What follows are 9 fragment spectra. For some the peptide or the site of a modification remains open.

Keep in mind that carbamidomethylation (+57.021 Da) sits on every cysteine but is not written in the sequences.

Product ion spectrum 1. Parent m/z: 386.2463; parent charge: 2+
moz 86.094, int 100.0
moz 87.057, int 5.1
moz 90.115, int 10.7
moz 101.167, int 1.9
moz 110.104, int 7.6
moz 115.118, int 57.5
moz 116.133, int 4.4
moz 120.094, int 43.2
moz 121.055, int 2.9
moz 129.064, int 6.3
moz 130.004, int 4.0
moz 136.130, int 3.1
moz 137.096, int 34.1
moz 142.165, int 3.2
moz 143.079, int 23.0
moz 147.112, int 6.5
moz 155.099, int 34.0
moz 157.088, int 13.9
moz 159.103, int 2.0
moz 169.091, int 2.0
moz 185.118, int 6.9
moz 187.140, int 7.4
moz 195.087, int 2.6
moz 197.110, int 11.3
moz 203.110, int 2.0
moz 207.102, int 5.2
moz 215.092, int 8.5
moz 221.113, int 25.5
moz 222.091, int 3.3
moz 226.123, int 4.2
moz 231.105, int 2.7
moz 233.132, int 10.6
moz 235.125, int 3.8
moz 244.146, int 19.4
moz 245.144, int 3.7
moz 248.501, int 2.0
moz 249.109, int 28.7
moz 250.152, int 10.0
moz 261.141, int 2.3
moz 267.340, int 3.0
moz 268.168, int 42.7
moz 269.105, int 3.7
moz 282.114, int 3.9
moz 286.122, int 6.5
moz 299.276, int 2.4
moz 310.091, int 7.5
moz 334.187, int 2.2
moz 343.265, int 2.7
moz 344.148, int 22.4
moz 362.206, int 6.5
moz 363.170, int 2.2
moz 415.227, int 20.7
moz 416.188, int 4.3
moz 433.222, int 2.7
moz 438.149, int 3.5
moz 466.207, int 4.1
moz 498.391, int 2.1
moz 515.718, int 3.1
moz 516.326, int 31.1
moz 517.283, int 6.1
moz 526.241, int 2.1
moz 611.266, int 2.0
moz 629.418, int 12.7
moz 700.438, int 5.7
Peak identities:
* 86.094 = immonium L/I
* 516.326 = y4
* 143.079 = b2
* 629.418 = y5
* 250.152 = y4-NH3^2
* 362.206 = ITF internal
* 700.438 = y6
Candidates:
- AAITFLK[+8.0142] - 98%

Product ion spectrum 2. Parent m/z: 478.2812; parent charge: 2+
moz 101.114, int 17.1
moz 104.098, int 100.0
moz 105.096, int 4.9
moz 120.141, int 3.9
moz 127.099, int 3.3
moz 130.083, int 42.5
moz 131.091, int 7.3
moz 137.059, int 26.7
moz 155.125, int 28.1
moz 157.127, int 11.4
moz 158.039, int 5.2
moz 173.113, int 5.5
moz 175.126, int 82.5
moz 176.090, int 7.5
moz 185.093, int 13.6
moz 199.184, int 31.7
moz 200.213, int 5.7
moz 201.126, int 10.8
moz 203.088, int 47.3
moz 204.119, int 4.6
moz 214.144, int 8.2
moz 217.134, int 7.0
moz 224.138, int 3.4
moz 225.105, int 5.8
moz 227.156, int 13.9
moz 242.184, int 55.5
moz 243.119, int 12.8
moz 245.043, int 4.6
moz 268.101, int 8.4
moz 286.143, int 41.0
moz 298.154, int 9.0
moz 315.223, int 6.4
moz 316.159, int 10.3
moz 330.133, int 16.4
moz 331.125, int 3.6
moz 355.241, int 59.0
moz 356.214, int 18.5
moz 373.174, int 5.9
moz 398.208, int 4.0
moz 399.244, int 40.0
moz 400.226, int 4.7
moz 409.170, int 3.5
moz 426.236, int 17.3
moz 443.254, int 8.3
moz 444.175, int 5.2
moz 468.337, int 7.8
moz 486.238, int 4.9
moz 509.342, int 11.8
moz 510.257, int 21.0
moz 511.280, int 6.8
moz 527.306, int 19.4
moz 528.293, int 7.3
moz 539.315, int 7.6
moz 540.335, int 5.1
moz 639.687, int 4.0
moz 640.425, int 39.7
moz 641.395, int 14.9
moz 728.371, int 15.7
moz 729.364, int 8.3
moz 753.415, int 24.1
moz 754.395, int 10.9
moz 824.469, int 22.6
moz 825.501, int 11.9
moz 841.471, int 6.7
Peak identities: -
Candidates: no peptide assigned

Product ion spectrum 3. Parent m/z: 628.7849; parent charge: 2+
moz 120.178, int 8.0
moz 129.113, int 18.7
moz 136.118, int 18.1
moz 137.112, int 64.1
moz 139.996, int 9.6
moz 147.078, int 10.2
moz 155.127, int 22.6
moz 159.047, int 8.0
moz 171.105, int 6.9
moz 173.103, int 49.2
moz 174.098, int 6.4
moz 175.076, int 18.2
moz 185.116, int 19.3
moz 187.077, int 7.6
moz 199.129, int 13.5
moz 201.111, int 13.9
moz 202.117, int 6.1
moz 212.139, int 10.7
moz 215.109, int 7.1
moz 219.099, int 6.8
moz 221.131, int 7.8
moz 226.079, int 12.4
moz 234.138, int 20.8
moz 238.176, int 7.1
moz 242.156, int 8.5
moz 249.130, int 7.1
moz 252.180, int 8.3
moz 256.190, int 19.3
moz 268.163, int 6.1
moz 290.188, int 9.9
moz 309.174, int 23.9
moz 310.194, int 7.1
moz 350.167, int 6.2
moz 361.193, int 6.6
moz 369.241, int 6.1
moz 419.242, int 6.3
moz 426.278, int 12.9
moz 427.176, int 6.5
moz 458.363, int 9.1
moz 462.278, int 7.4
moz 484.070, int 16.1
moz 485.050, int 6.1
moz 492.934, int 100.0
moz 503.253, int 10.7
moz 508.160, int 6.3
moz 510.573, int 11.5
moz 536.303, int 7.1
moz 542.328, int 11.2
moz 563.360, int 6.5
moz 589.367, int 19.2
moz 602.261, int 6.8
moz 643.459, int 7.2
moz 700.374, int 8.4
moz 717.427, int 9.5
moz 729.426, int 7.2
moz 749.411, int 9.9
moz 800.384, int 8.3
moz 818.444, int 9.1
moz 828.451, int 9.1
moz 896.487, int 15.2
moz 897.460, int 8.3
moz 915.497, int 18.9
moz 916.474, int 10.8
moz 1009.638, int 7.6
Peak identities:
* 155.127 = y1
* 589.367 = y5
* 915.497 = y8
* 175.076 = b2
* 426.278 = y4
* 147.078 = a2
* 717.427 = y6
* 818.444 = y7
* 700.374 = y6-NH3
* 897.460 = y8-H2O
* 536.303 = y10-H3PO4^2
Candidates:
- SSS[+79.9663]PTQYGLTK[+8.0142] - 90%

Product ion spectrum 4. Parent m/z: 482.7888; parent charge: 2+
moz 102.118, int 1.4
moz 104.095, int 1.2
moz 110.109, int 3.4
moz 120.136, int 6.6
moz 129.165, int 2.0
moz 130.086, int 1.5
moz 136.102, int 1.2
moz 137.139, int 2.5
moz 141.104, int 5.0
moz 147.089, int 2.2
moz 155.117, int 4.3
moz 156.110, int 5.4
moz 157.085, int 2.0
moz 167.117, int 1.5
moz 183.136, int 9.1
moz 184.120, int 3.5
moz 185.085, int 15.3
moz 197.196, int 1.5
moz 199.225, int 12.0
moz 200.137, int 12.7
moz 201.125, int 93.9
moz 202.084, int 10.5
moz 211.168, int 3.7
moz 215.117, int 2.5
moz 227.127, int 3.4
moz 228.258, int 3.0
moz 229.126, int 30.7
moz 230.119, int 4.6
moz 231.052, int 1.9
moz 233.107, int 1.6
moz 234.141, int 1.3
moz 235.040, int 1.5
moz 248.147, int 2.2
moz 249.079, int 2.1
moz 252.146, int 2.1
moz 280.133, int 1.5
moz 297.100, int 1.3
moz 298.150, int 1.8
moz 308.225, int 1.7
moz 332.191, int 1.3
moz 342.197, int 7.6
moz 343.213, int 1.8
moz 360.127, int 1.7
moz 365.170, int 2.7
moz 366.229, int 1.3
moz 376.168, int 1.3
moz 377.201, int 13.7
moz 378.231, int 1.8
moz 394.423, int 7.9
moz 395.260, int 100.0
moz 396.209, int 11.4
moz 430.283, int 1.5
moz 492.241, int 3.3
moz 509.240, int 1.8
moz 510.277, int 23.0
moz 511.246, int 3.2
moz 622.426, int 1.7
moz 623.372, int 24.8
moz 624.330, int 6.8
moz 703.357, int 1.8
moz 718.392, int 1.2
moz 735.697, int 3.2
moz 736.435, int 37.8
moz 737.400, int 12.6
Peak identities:
* 395.260 = y3
* 201.125 = a2
* 736.435 = y6
* 229.126 = b2
* 623.372 = y5
* 510.277 = y4
* 342.197 = b3
* 378.231 = y3-NH3
* 167.117 = y1-H2O
Candidates:
- DILIDPIR[+10.0083] - 98%

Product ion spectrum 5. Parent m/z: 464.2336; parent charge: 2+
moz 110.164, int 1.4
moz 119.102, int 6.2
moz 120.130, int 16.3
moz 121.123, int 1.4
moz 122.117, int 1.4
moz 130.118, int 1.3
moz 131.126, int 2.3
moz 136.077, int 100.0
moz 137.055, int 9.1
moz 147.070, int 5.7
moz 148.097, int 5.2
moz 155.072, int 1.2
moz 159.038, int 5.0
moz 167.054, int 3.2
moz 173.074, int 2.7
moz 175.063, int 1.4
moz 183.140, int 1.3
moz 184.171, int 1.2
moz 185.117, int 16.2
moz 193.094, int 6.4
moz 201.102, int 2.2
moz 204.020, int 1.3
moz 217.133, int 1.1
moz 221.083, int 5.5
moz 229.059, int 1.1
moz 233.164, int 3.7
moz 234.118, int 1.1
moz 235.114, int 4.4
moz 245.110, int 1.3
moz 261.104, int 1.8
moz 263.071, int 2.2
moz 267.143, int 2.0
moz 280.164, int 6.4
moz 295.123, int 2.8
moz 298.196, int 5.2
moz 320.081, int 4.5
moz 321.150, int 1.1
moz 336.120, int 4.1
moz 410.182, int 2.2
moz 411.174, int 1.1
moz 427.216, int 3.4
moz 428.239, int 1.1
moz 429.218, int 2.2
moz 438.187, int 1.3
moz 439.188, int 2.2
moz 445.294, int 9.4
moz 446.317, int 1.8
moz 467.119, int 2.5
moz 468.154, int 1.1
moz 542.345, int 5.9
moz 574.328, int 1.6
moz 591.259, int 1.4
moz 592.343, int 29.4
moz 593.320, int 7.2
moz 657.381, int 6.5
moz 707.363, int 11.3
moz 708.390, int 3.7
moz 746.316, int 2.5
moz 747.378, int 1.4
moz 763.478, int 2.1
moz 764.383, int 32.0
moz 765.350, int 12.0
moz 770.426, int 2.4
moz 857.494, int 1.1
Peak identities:
* 136.077 = immonium Y
* 764.383 = y6
* 592.343 = y4
* 707.363 = y5
* 445.294 = y3
* 193.094 = a2
* 221.083 = b2
* 336.120 = b3
* 574.328 = y4-H2O
* 747.378 = y6-NH3
* 428.239 = y3-NH3
Candidates:
- YGDFFIR[+10.0083] - 99%

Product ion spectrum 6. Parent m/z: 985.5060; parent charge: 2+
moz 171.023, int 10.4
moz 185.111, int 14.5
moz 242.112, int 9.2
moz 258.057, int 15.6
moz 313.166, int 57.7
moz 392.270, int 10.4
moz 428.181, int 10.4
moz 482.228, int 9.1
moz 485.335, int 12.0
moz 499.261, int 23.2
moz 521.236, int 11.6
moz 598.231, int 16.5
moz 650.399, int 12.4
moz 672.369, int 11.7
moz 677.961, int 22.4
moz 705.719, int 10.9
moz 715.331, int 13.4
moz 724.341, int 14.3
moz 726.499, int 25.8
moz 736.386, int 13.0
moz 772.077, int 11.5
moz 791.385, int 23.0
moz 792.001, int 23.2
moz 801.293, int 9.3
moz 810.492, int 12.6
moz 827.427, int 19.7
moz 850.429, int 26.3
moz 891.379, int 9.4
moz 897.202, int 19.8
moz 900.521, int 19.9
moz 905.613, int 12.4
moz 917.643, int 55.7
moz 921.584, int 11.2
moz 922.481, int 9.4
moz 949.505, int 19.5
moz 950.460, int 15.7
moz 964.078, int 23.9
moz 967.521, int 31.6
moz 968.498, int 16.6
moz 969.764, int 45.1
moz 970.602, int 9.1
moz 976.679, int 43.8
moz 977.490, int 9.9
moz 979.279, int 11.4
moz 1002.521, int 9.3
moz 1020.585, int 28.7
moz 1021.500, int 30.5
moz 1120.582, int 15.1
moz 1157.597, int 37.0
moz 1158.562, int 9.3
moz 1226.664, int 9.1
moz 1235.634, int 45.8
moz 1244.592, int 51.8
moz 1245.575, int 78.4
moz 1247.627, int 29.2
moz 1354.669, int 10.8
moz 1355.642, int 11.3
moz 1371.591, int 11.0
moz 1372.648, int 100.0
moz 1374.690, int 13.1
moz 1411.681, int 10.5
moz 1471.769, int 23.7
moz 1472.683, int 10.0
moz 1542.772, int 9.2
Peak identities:
* 1372.648 = y12
* 1245.575 = y11+i
* 1244.592 = y11
* 1157.597 = y10
* 1021.500 = b10
* 850.429 = y7
* 1471.769 = y13
* 499.261 = b5
* 827.427 = y15-NH3^2
* 949.505 = y8
* 950.460 = b9
* 1120.582 = b11
* 736.386 = y13^2
* 1355.642 = y12-NH3
* 1354.669 = y12-H2O
* 392.270 = y3
* 922.481 = a9
* 1002.521 = y9-H2O
* 1542.772 = y14
* 1226.664 = y11-H2O
* 482.228 = b5-NH3
Candidates:
- GIEQAVQSHAVAEEEAR[+10.0083]K[+8.0142] - 99%

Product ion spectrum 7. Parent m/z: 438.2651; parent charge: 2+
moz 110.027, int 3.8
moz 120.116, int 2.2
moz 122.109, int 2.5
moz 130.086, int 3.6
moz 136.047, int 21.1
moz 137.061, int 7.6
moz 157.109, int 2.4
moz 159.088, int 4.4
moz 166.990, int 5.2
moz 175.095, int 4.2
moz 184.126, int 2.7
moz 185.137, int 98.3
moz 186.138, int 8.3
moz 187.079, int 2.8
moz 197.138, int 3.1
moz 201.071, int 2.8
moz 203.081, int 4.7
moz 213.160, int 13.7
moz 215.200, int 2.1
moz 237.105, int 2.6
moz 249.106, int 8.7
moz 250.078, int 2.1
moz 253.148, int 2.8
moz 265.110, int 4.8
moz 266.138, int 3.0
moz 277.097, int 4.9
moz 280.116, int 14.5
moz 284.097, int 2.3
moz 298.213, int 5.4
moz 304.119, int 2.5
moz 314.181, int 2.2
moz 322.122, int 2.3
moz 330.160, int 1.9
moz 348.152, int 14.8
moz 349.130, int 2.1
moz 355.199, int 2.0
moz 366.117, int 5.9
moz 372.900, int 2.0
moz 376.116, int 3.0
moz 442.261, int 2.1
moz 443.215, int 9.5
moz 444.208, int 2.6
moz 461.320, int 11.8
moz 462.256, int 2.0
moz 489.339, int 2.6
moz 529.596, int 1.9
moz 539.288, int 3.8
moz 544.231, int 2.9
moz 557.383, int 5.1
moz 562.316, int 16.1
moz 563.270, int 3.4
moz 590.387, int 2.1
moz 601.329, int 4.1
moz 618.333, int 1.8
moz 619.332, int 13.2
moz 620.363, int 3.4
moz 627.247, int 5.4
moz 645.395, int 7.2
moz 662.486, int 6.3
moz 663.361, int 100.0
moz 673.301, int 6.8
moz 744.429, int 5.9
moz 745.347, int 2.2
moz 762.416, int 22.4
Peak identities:
* 663.361 = y5
* 762.416 = y6
* 562.316 = y4
* 213.160 = b2
* 744.429 = y6-H2O
* 298.213 = y2
Candidates:
- IVTTYIR[+10.0083] - 99%

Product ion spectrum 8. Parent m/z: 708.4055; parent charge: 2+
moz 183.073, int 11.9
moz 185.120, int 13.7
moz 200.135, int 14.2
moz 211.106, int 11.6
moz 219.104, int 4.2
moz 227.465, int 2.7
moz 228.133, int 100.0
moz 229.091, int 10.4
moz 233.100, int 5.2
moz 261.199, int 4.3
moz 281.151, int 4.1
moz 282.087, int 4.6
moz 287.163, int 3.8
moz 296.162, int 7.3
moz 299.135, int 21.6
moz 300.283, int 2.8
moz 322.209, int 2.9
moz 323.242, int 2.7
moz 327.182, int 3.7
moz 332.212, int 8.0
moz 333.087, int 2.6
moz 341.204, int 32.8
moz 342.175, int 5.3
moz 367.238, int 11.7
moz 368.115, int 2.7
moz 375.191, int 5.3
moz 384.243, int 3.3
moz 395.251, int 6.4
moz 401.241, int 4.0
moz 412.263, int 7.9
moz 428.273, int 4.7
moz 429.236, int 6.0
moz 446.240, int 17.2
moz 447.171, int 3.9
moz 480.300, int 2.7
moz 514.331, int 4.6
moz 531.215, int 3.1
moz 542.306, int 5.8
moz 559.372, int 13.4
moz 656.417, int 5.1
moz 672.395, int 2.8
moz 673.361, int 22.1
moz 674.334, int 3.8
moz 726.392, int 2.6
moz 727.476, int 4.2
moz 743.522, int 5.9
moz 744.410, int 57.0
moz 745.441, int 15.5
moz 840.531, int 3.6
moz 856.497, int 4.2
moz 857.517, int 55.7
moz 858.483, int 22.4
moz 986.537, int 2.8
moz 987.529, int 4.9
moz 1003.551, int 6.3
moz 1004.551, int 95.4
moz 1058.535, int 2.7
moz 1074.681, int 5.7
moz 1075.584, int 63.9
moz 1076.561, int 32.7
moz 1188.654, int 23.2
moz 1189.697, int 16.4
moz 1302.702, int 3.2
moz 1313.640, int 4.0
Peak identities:
* 228.133 = b2
* 1004.551 = y8
* 1075.584 = y9
* 744.410 = y6
* 857.517 = b8
* 341.204 = b3
* 1188.654 = y10
* 673.361 = y5
* 446.240 = y3
* 200.135 = a2
* 185.120 = y1
* 211.106 = b2-NH3
* 412.263 = b4
* 429.236 = y7^2
* 542.306 = b5-NH3
* 987.529 = y8-NH3
* 1302.702 = y11
* 672.395 = b6
* 1058.535 = y9-NH3
* 726.392 = b7-NH3
Candidates:
- LNLAFIANLFNR[+10.0083] - 99%

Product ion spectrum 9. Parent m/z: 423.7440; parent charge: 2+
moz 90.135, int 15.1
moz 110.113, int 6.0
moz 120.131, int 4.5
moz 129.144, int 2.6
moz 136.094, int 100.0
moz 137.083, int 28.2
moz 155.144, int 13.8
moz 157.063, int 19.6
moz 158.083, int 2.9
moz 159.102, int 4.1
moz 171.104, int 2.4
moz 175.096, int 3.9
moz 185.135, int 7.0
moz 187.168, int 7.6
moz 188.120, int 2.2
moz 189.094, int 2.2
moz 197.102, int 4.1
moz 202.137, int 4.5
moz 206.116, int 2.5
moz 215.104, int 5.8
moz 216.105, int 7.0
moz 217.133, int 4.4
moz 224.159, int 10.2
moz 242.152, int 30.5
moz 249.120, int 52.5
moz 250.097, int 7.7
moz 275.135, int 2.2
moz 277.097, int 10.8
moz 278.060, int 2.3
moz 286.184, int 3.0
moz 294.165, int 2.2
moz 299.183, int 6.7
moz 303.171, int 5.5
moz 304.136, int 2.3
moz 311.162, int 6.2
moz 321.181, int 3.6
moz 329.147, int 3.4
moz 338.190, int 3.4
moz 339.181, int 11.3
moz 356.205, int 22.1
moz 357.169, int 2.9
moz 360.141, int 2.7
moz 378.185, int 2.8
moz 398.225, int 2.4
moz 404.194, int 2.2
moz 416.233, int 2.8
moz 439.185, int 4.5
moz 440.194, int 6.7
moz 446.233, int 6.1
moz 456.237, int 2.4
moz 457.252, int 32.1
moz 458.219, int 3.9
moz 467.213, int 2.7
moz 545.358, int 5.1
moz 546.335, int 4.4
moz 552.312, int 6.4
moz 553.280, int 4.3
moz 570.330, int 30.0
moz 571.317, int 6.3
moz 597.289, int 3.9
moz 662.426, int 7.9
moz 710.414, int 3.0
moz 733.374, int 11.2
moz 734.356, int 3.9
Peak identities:
* 457.252 = y4
* 242.152 = y2
* 570.330 = y5
* 356.205 = y3
* 339.181 = y3-NH3
* 733.374 = y6
* 552.312 = y5-H2O
* 338.190 = y3-H2O
Candidates:
- LYLTNSK[+8.0142] - 99%

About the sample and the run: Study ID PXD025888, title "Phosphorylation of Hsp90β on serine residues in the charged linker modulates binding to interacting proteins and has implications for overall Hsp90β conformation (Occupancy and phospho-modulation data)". The specimen is from Homo sapiens. The data come from Orbitrap Fusion.